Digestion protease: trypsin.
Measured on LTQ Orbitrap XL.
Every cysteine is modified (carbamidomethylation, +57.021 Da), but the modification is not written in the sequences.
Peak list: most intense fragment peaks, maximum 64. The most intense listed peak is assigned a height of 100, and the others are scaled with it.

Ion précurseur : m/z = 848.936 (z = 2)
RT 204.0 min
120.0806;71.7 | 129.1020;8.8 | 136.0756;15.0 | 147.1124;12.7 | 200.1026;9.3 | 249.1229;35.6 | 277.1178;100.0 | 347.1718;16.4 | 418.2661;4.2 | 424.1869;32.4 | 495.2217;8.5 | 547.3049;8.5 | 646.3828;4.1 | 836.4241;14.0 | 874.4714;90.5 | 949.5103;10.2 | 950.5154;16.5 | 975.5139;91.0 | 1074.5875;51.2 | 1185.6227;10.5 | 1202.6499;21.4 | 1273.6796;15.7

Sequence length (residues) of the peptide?
Peptide length = 15 residues.

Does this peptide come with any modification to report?
No reportable modification.

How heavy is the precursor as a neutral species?
1695.857 Da, from (m/z − 1.00728) × 2.

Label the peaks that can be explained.
y_1 +K: 147.1124
y_4 +GLT: 418.2661
y_5 +E: 547.3049
y_6 +V: 646.3828
y_8 +PM: 874.4714
y_9 +T: 975.5139
y_10 +V: 1074.5875
y_11 +Q: 1202.6499
y_12 +A: 1273.6796
b_2 +FE: 277.1178
b_3 +F: 424.1869
b_4 +A: 495.2217
y_1-H2O: 129.1020
y_11-NH3: 1185.6227
a_2: 249.1229
int(AQ): 200.1026
int(FAQ): 347.1718
imm. F: 120.0806

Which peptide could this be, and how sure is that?
FEFAQVTPMVEGLTK - 0.99

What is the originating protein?
NAD-dependent epimerase/dehydratase family protein (PP_0501, Q88QJ1), residues 291 to 305.

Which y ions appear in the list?
y1, y4, y5, y6, y8, y9, y10, y11 and y12.